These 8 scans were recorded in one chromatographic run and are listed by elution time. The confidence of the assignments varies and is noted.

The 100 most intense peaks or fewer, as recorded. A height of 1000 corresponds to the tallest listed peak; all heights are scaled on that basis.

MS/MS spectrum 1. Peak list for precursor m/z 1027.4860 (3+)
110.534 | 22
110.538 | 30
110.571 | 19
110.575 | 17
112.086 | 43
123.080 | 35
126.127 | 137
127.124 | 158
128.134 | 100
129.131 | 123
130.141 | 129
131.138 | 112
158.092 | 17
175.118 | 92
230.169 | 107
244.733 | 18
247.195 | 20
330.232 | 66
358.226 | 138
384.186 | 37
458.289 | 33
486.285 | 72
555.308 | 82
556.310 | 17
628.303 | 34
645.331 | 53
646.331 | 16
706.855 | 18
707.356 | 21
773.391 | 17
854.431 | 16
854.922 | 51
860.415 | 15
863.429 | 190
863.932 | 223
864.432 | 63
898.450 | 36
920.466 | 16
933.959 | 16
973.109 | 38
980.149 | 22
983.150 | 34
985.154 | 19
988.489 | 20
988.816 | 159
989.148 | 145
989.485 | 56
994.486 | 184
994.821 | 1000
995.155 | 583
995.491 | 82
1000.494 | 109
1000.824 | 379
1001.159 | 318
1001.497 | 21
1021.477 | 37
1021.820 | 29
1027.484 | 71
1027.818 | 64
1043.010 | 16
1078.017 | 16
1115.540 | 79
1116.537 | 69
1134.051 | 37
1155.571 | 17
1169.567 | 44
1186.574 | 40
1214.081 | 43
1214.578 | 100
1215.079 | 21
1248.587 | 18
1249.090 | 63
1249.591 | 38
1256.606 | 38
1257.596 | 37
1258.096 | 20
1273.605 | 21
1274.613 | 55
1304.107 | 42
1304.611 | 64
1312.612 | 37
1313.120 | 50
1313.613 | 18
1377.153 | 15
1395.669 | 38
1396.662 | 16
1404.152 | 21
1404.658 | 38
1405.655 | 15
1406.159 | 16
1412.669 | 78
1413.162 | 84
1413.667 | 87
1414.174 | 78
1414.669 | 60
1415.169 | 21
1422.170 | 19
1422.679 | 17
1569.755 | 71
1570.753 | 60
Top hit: [TMT6plex]-QQS[Phospho]GGSAAAATDRPQASAPSASGAPSGAASR isolated at M+1 - 0.95
Chemical formula: C117[13C]4H201N41[15N]O50P; From protein: Uncharacterized protein (CHLRE_06g308650v5, A0A2K3DRI4); Order taken from the database: G4-A7, A8-D12, P14-A16, P19-A21, G23-A24, P25-S30
Peaks accounted for: 994.821 = parent-H3PO4 3+ iso1, 995.155 = parent-H3PO4 3+ iso2, 863.932 = y19 2+ iso1, 863.429 = y19 2+, 994.486 = parent-H3PO4 3+, 127.124 = reporter ion, 358.226 = b1, 126.127 = reporter ion, 130.141 = reporter ion, 129.131 = reporter ion, 131.138 = reporter ion, 230.169 = intact tag, 1214.578 = y28 2+ iso1, 128.134 = reporter ion, 175.118 = y1, 995.491 = parent-H3PO4 3+ iso3, 555.308 = b3-H3PO4, 1115.540 = y13, 486.285 = b2, 1569.755 = y18, 1116.537 = y13 iso1, 330.232 = a1, 1249.090 = y29-H3PO4 2+ iso1, 864.432 = y19 2+ iso2, 1570.753 = y18 iso1, 1274.613 = y15 iso1, 645.331 = y7, 854.922 = b16-H3PO4 2+, 1313.120 = y30-H3PO4 2+ iso1, 1214.081 = y28 2+, 112.086 = imm. R-NH3, 1186.574 = y14, 1249.591 = y29-H3PO4 2+ iso2, 1256.606 = b12-H3PO4, 1312.612 = y30-H3PO4 2+, 384.186 = internal PQAS, 1021.477 = parent-NH3 3+, 898.450 = b8-H3PO4, 628.303 = y7-NH3, 458.289 = a2, 1021.820 = parent-NH3 3+ iso1, 1215.079 = y28 2+ iso2, 707.356 = b13-H3PO4 2+ iso1, 1273.605 = y15, 1313.613 = y30-H3PO4 2+ iso2, 706.855 = b13-H3PO4 2+, 1248.587 = y29-H3PO4 2+, 556.310 = b3-H3PO4 iso1, 158.092 = y1-NH3, 773.391 = y9, 933.959 = b18-H3PO4 2+, 1078.017 = y24 2+, 854.431 = y19-H2O 2+, 646.331 = y7 iso1, 860.415 = y10

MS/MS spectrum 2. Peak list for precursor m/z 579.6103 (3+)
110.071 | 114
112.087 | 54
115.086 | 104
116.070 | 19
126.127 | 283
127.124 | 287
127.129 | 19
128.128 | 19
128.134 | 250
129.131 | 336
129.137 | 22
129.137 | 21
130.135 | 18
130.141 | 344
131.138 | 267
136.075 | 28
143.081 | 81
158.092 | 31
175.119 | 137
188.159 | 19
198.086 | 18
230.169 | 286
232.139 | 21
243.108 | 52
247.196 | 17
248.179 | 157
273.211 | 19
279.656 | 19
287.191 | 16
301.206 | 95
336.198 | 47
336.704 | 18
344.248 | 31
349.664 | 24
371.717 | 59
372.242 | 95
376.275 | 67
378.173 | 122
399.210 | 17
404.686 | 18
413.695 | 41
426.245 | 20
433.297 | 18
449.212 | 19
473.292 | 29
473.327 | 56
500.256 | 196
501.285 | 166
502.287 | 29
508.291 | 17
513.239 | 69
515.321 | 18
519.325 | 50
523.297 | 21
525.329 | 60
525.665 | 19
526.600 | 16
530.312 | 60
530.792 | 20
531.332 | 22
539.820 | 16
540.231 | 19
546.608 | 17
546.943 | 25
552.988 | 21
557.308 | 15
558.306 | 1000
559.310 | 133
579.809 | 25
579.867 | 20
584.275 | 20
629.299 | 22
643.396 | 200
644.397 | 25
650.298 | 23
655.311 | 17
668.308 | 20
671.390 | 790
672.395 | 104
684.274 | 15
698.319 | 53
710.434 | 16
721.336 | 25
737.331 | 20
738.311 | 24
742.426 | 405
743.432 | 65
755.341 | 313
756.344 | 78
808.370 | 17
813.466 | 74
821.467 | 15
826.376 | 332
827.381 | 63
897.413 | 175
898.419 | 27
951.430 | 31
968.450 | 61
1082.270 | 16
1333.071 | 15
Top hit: [TMT6plex]-AAEGLAAAGS[Phospho]ETRHS - 0.99
Chemical formula: C65[13C]4H115N21[15N]O28P; From protein: Phosphodiesterase (CHLRE_02g143350v5, A0A2K3E413); Termini: one end was not made by the enzyme; Order taken from the database: A8-S10, H14-S15
Peaks accounted for: 558.306 = b4, 671.390 = b5, 742.426 = b6, 130.141 = reporter ion, 129.131 = reporter ion, 826.376 = y8-H3PO4, 755.341 = y7-H3PO4, 127.124 = reporter ion, 230.169 = intact tag, 126.127 = reporter ion, 131.138 = reporter ion, 128.134 = reporter ion, 643.396 = a5, 500.256 = y4, 897.413 = y9-H3PO4, 501.285 = b3, 559.310 = b4 iso1, 378.173 = y7-H3PO4 2+, 110.071 = imm. H, 672.395 = b5 iso1, 115.086 = internal AA-CO, 372.242 = b2, 301.206 = b1, 143.081 = internal AA, 756.344 = y7-H3PO4 iso1, 813.466 = b7, 743.432 = b6 iso1, 827.381 = y8-H3PO4 iso1, 968.450 = y10-H3PO4, 530.312 = a4, 112.087 = imm. R-NH3, 698.319 = y6-H3PO4, 243.108 = y2, 413.695 = y8-H3PO4 2+, 344.248 = a2, 473.292 = a3, 502.287 = b3 iso1, 898.419 = y9-H3PO4 iso1, 644.397 = a5 iso1, 349.664 = y6-H3PO4 2+, 629.299 = y5, 129.137 = reporter ion, 129.137 = reporter ion, 127.129 = reporter ion, 273.211 = a1, 128.128 = reporter ion, 449.212 = y9-H3PO4 2+, 130.135 = reporter ion, 399.210 = y3

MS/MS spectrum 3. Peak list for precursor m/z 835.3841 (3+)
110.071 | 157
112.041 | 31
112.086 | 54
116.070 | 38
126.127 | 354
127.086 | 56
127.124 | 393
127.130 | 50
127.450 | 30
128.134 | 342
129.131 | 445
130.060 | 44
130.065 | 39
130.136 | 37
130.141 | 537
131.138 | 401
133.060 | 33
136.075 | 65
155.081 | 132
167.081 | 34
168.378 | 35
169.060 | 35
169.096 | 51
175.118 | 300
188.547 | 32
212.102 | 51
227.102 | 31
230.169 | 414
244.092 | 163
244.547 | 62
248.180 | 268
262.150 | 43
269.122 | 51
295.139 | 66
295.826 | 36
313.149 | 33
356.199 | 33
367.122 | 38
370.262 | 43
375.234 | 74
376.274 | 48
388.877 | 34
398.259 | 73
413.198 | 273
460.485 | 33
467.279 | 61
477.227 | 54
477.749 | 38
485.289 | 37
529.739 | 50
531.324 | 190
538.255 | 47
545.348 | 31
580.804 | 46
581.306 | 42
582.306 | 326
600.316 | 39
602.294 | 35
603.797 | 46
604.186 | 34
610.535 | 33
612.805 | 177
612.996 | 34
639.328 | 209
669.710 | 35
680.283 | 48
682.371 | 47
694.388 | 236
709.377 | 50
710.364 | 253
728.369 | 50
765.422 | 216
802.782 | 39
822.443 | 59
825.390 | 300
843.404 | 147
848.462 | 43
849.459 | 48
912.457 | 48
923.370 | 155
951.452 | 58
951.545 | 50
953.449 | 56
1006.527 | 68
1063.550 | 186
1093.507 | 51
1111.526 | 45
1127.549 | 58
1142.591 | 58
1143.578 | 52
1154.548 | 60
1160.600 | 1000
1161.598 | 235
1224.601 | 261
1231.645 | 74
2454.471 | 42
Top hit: [TMT6plex]-PASN[Deamidated]GADQGT[Phospho]APGGTM[Oxidation]AYGVLSR - 0.90
Chemical formula: C98[13C]4H164N28[15N]O40PS; From protein: Abnormal spindle-like microcephaly-associated protein ASH domain-containing protein (CHLRE_07g354551v5, A0A2K3DLJ2); Order taken from the database: P1-A2, G5-A6, Q8-A11, G13-T15, G19-V20
Peaks accounted for: 1160.600 = y12-CH4SO, 130.141 = reporter ion, 129.131 = reporter ion, 230.169 = intact tag, 131.138 = reporter ion, 127.124 = reporter ion, 126.127 = reporter ion, 128.134 = reporter ion, 582.306 = b4-H2O, 825.390 = b7-H2O, 175.118 = y1, 1224.601 = y12, 710.364 = b6-H2O, 694.388 = y6, 1161.598 = y12-CH4SO iso1, 765.422 = y7, 639.328 = b5-H2O, 531.324 = y5, 1063.550 = y11-CH4SO, 612.805 = y12 2+, 244.092 = internal DQ, 843.404 = b7, 155.081 = internal PG, 375.234 = y3, 1231.645 = y13-CH4SO, 398.259 = b2, 1006.527 = y10-CH4SO, 136.075 = imm. Y, 467.279 = b3-H2O, 1127.549 = y11, 127.086 = internal PG-CO, 953.449 = b8-H2O, 112.086 = imm. R-NH3, 169.096 = internal AP, 212.102 = internal PGG, 127.130 = reporter ion, 728.369 = b6, 912.457 = y8, 603.797 = y12-H2O 2+, 580.804 = y12-CH4SO 2+, 1111.526 = b10-H3PO4, 848.462 = y8-CH4SO, 262.150 = y2, 370.262 = a2, 581.306 = y12-CH4SO 2+ iso1, 600.316 = b4, 485.289 = b3, 130.136 = reporter ion, 313.149 = internal PGGT

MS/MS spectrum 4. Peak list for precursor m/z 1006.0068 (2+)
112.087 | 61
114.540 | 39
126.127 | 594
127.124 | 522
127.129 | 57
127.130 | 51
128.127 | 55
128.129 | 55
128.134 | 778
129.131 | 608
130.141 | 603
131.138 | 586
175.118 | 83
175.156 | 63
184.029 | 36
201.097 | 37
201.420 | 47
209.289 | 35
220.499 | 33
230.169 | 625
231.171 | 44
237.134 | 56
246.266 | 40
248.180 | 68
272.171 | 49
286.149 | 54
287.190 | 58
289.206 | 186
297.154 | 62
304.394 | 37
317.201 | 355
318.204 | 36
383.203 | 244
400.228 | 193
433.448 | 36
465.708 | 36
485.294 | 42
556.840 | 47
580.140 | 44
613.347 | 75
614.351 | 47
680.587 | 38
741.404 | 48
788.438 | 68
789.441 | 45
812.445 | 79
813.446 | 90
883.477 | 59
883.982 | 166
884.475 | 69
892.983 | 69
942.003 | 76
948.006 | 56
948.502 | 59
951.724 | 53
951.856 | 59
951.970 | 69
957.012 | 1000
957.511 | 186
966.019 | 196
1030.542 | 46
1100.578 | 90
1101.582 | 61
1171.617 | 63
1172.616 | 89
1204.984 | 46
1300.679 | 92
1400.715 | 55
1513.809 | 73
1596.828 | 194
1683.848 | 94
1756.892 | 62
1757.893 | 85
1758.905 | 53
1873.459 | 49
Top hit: [TMT6plex]-SPAQQAAT[Phospho]ASFAGLPRQ isolated at M+1 - 0.50 or [TMT6plex]-SPAQQAATAS[Phospho]FAGLPRQ isolated at M+1 - 0.45
From protein: Uncharacterized protein (CHLRE_08g375050v5, A8IZF3)
Peaks accounted for (first sequence): 128.134 = reporter ion, 230.169 = intact tag, 129.131 = reporter ion, 130.141 = reporter ion, 126.127 = reporter ion, 131.138 = reporter ion, 127.124 = reporter ion, 317.201 = b1, 383.203 = y3-NH3, 400.228 = y3, 289.206 = a1, 813.446 = b6 iso1, 1100.578 = y11-H3PO4, 1172.616 = y12-H3PO4 iso1, 812.445 = b6, 613.347 = b4, 884.475 = b7 iso1, 788.438 = y7, 1171.617 = y12-H3PO4, 297.154 = internal PAQ, 112.087 = imm. R-NH3, 1101.582 = y11-H3PO4 iso1, 883.477 = b7, 127.129 = reporter ion, 128.129 = reporter ion, 128.127 = reporter ion, 286.149 = y2-NH3, 127.130 = reporter ion, 741.404 = b5, 614.351 = b4 iso1, 789.441 = y7 iso1, 231.171 = intact tag iso1, 485.294 = b3, 318.204 = b1 iso1

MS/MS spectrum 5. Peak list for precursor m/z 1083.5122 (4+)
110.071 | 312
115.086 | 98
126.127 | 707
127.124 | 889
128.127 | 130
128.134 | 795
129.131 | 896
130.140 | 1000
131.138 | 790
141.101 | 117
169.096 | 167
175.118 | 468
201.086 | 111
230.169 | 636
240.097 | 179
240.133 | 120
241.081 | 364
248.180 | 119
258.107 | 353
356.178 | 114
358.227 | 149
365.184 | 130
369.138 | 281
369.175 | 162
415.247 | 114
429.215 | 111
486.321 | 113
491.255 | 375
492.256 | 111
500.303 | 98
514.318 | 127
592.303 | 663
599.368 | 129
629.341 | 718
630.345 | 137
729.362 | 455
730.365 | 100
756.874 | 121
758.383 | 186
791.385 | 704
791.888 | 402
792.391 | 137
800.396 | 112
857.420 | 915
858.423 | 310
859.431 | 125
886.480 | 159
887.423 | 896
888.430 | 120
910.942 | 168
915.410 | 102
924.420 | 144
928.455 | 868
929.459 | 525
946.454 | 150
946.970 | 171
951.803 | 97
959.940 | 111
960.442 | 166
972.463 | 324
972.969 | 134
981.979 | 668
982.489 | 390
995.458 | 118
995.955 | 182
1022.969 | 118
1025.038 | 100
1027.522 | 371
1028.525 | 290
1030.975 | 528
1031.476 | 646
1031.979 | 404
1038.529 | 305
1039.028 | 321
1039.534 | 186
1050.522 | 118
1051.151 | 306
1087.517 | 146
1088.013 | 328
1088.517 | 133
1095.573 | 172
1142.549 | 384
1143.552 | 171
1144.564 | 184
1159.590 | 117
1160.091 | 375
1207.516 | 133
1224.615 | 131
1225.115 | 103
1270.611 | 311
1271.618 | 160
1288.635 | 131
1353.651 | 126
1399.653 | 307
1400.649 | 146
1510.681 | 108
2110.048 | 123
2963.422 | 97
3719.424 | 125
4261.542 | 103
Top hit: [TMT6plex]-GAGVDEEPEGSVRS[Phospho]PAAAALLEEQEQEQDVAGAHTGSATR isolated at M+2 - 0.95
Chemical formula: C172[13C]4H284N52[15N]O72P; From protein: Uncharacterized protein (CHLRE_15g636600v5, A0A2K3CWI5); Order taken from the database: G1-A2, P8-R13, S14-A16, L21-Q26, G36-T39
Peaks accounted for: 130.140 = reporter ion, 857.420 = y9, 129.131 = reporter ion, 887.423 = b7, 127.124 = reporter ion, 928.455 = y10, 128.134 = reporter ion, 131.138 = reporter ion, 629.341 = b5, 126.127 = reporter ion, 791.385 = b14-H3PO4 2+, 981.979 = b19-H3PO4 2+, 592.303 = y6, 1031.476 = b19 2+ iso1, 230.169 = intact tag, 1030.975 = b19 2+, 929.459 = y10 iso1, 175.118 = y1, 729.362 = y7, 1031.979 = b19 2+ iso2, 791.888 = b14-H3PO4 2+ iso1, 982.489 = b19-H3PO4 2+ iso1, 1142.549 = y12, 1160.091 = b22-H3PO4 2+ iso1, 491.255 = y5, 1027.522 = y11, 258.107 = internal EQ, 1088.013 = b20 2+ iso1, 1039.028 = b20-H3PO4 2+ iso1, 110.071 = imm. H, 1270.611 = y13, 858.423 = y9 iso1, 1399.653 = y14, 1038.529 = b20-H3PO4 2+, 1028.525 = y11 iso1, 758.383 = b6, 1039.534 = b20-H3PO4 2+ iso2, 1144.564 = y12 iso2, 995.955 = b18 2+ iso1, 240.097 = internal EQ-H2O, 1143.552 = y12 iso1, 910.942 = b17-H3PO4 2+, 169.096 = internal PA, 960.442 = b17 2+ iso1, 1271.618 = y13 iso1, 358.227 = b2, 1087.517 = b20 2+, 1400.649 = y14 iso1, 924.420 = b16 2+, 792.391 = b14-H3PO4 2+ iso2, 630.345 = b5 iso1, 1088.517 = b20 2+ iso2, 128.127 = reporter ion, 365.184 = y7 2+, 514.318 = b4, 859.431 = a7, 756.874 = b13 2+, 888.430 = b7 iso1, 240.133 = internal PAA, 995.458 = b18 2+, 141.101 = internal PA-CO, 1159.590 = b22-H3PO4 2+, 415.247 = b3, 356.178 = y7-H2O 2+, 486.321 = a4, 800.396 = y8, 959.940 = b17 2+, 429.215 = y9 2+, 492.256 = y5 iso1, 1510.681 = y15-NH3, 915.410 = b16-H2O 2+, 730.365 = y7 iso1

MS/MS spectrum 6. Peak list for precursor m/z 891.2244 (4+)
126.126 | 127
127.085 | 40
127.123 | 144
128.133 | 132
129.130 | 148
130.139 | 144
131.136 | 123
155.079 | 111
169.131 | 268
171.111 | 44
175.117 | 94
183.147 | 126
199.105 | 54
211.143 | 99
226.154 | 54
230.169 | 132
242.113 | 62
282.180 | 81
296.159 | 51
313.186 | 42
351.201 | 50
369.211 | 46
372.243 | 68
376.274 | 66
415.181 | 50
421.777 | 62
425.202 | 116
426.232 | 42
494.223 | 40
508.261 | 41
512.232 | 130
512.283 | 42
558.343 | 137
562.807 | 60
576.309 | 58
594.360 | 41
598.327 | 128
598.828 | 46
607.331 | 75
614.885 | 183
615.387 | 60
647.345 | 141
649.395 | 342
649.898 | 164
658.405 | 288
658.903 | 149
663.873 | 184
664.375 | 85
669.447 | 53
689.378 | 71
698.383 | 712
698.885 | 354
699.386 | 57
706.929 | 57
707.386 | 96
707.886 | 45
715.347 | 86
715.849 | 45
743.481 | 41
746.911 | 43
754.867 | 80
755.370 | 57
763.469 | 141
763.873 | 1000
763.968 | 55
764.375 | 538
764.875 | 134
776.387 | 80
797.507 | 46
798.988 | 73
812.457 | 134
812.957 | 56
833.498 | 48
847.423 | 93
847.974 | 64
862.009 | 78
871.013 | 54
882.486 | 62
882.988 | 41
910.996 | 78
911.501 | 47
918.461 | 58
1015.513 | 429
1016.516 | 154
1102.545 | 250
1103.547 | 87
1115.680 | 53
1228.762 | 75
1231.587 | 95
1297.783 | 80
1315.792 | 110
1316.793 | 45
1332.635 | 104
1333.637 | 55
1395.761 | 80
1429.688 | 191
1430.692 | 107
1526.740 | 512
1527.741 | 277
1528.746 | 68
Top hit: [TMT6plex]-S[Phospho]K[TMT6plex]SVTTALSPLASGPVPPTESPAAEASSGLGR isolated at M+1 - 0.60 or [TMT6plex]-SK[TMT6plex]S[Phospho]VTTALSPLASGPVPPTESPAAEASSGLGR isolated at M+1 - 0.40
From protein: Uncharacterized protein (CHLRE_12g542700v5, A0A2K3D6S4)
Peaks accounted for (first sequence): 763.873 = y16 2+, 698.383 = b9-H2O 2+, 764.375 = y16 2+ iso1, 1526.740 = y16, 1015.513 = y11, 698.885 = b9-H2O 2+ iso1, 658.405 = b9-H3PO4 2+, 1527.741 = y16 iso1, 1102.545 = y12, 1429.688 = y15, 663.873 = b8 2+, 614.885 = b8-H3PO4 2+, 1016.516 = y11 iso1, 658.903 = b9-H3PO4 2+ iso1, 129.130 = reporter ion, 127.123 = reporter ion, 130.139 = reporter ion, 763.469 = b11-H3PO4 2+, 647.345 = y7, 558.343 = b7-H3PO4 2+, 812.457 = b11 2+, 764.875 = y16 2+ iso2, 128.133 = reporter ion, 230.169 = intact tag, 512.232 = internal PPTES, 598.327 = b7-H2O 2+, 126.126 = reporter ion, 183.147 = internal PL-CO, 131.136 = reporter ion, 425.202 = internal PPTE, 155.079 = internal GP, 1315.792 = b9-H3PO4, 1430.692 = y15 iso1, 1332.635 = y14, 211.143 = internal PL, 707.386 = b9 2+, 1231.587 = y13, 175.117 = y1, 847.423 = y9, 1103.547 = y12 iso1, 715.347 = y15 2+, 664.375 = b8 2+ iso1, 282.180 = internal PLA, 1395.761 = b9-H2O, 776.387 = y8, 754.867 = y16-H2O 2+, 910.996 = b14-H2O 2+, 1228.762 = b8-H3PO4, 607.331 = b7 2+, 798.988 = b12-H3PO4 2+, 1528.746 = y16 iso2, 372.243 = b3-H3PO4 2+, 847.974 = b12 2+, 242.113 = internal SGP, 421.777 = b4-H3PO4 2+, 882.486 = b13-H2O 2+, 615.387 = b8-H3PO4 2+ iso1, 562.807 = b6-H2O 2+, 918.461 = y10, 576.309 = y6, 706.929 = b10-H3PO4 2+, 699.386 = b9-H2O 2+ iso2, 755.370 = y16-H2O 2+ iso1, 812.957 = b11 2+ iso1, 1333.637 = y14 iso1, 763.968 = b11-H3PO4 2+ iso1, 199.105 = internal PT, 871.013 = b14-H3PO4 2+, 1115.680 = b7-H3PO4, 296.159 = internal PPT, 415.181 = internal PTES, 351.201 = internal GPVP, 911.501 = b14-H2O 2+ iso1, 598.828 = b7-H2O 2+ iso1, 369.211 = internal ALSP, 1316.793 = b9-H3PO4 iso1, 707.886 = b9 2+ iso1, 715.849 = y15 2+ iso1, 171.111 = internal GL, 746.911 = b10-H2O 2+, 426.232 = internal PLASG, 512.283 = b5-H2O 2+, 743.481 = b3-H3PO4, 508.261 = y11 2+, 882.988 = b13-H2O 2+ iso1, 127.085 = internal GP-CO

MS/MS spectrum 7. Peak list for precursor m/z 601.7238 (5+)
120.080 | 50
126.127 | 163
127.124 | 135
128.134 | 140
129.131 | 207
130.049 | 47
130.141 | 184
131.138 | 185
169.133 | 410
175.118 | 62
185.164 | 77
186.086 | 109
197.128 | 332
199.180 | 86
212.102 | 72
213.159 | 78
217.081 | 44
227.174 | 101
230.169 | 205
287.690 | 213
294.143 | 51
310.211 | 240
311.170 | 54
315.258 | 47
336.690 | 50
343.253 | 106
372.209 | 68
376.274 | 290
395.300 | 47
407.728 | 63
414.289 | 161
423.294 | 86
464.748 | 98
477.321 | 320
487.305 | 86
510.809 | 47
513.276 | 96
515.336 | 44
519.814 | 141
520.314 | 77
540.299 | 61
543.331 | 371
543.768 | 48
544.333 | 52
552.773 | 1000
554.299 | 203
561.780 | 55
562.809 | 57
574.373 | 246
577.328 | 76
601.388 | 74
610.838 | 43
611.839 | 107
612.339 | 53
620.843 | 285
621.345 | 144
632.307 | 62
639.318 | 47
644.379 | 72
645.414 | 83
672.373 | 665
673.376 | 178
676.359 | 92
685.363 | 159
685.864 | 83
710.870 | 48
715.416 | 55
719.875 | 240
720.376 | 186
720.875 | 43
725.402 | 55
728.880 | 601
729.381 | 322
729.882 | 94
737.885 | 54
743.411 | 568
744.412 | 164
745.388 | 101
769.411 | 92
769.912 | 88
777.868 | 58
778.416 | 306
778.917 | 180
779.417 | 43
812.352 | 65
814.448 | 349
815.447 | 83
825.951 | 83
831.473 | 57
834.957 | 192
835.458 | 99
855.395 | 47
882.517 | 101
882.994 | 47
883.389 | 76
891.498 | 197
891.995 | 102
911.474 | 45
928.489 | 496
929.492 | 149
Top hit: [TMT6plex]-LAEEAANPVLLVSESDRPGT[Phospho]APTK[TMT6plex] isolated at M+1 - 0.99
Chemical formula: C122[13C]8H218N31[15N]2O45P; Order taken from the database: P8-V12, S13-T20
Peaks accounted for: 672.373 = b4, 728.880 = y12-H3PO4 2+, 743.411 = b5, 928.489 = b7, 169.133 = internal PV-CO, 543.331 = b3, 814.448 = b6, 197.128 = internal PV, 729.381 = y12-H3PO4 2+ iso1, 477.321 = y2, 778.416 = y13-H3PO4 2+, 376.274 = y1, 620.843 = y10-H3PO4 2+, 574.373 = y3, 310.211 = internal PVL, 287.690 = y3 2+, 129.131 = reporter ion, 230.169 = intact tag, 891.498 = y15-H3PO4 2+, 834.957 = y14-H3PO4 2+, 131.138 = reporter ion, 130.141 = reporter ion, 778.917 = y13-H3PO4 2+ iso1, 673.376 = b4 iso1, 744.412 = b5 iso1, 126.127 = reporter ion, 414.289 = b2, 685.363 = y11-H3PO4 2+, 929.492 = b7 iso1, 621.345 = y10-H3PO4 2+ iso1, 519.814 = y8-H3PO4 2+, 128.134 = reporter ion, 127.124 = reporter ion, 186.086 = internal AN, 343.253 = b1, 891.995 = y15-H3PO4 2+ iso1, 227.174 = internal LL, 882.517 = y7-H3PO4, 835.458 = y14-H3PO4 2+ iso1, 729.882 = y12-H3PO4 2+ iso2, 423.294 = internal PVLL, 199.180 = internal LL-CO, 815.447 = b6 iso1, 645.414 = y4, 685.864 = y11-H3PO4 2+ iso1, 213.159 = internal VL, 185.164 = internal VL-CO, 520.314 = y8-H3PO4 2+ iso1, 577.328 = y9-H3PO4 2+, 644.379 = a4, 212.102 = internal NP, 777.868 = y12 2+, 725.402 = b5-H2O, 715.416 = a5, 311.170 = internal NPV, 544.333 = b3 iso1, 315.258 = a1, 217.081 = internal SE, 515.336 = a3, 779.417 = y13-H3PO4 2+ iso2

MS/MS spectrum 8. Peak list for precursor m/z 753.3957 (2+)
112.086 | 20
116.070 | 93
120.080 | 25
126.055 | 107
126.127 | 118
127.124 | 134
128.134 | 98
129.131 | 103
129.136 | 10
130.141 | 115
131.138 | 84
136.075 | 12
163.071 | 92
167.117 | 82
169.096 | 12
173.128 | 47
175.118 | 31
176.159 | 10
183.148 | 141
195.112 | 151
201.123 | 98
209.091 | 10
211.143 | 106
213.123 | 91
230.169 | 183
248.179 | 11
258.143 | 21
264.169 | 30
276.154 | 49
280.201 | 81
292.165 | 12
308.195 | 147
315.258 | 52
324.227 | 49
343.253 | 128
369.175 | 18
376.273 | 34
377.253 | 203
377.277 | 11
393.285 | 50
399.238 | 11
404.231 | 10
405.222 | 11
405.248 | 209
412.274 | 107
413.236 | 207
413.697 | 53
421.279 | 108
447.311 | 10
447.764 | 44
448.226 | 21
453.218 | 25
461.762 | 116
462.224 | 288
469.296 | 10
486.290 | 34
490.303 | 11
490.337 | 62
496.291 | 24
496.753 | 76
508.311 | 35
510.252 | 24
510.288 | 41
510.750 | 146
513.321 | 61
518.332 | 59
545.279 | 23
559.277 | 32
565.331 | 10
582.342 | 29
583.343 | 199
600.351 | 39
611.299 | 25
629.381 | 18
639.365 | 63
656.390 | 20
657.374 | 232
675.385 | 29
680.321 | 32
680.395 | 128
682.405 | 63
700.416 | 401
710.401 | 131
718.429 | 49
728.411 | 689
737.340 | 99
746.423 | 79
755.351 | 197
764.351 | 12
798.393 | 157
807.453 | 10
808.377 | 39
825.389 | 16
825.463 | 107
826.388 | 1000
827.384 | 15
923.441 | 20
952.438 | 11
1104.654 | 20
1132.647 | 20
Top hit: [TMT6plex]-LS[Phospho]TSGAPPPILSG - 0.98
Chemical formula: C61[13C]4H110N14[15N]O23P; From protein: AAA+ ATPase domain-containing protein (CHLRE_17g747247v5, A0A2K3CS49); Termini: one end was not made by the enzyme; Order taken from the database: S4-G5, P9-I10, S12-G13
Peaks accounted for: 826.388 = b6, 728.411 = b6-H3PO4, 657.374 = b5-H3PO4, 405.248 = internal PPPI, 583.343 = y6, 755.351 = b5, 230.169 = intact tag, 798.393 = a6, 195.112 = internal PP, 308.195 = internal PPI, 183.148 = internal PI-CO, 127.124 = reporter ion, 343.253 = b1, 680.395 = y7, 126.127 = reporter ion, 130.141 = reporter ion, 421.279 = internal PPIL, 825.463 = b7-H3PO4, 412.274 = b2-H3PO4, 211.143 = internal PI, 129.131 = reporter ion, 737.340 = b5-H2O, 201.123 = internal LS, 128.134 = reporter ion, 163.071 = y2, 131.138 = reporter ion, 167.117 = internal PP-CO, 513.321 = b3-H3PO4, 518.332 = internal PPPIL, 315.258 = a1, 276.154 = y3, 324.227 = internal PIL, 173.128 = internal LS-CO, 600.351 = b4-H3PO4, 808.377 = b6-H2O, 508.311 = internal PPILS, 486.290 = y5, 680.321 = b4-H2O, 611.299 = b3, 510.252 = b2, 258.143 = y3-H2O, 923.441 = b7, 1132.647 = b10-H3PO4, 827.384 = b6 iso1, 169.096 = internal AP, 292.165 = internal PPP, 565.331 = y6-H2O, 129.136 = reporter ion

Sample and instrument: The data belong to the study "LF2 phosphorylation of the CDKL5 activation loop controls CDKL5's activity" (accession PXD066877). Species of origin: Chlamydomonas reinhardtii. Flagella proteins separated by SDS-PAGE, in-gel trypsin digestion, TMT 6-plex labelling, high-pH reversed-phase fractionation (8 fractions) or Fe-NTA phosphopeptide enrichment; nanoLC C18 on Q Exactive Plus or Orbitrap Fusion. Digest: trypsin. The method of fragmentation was HCD.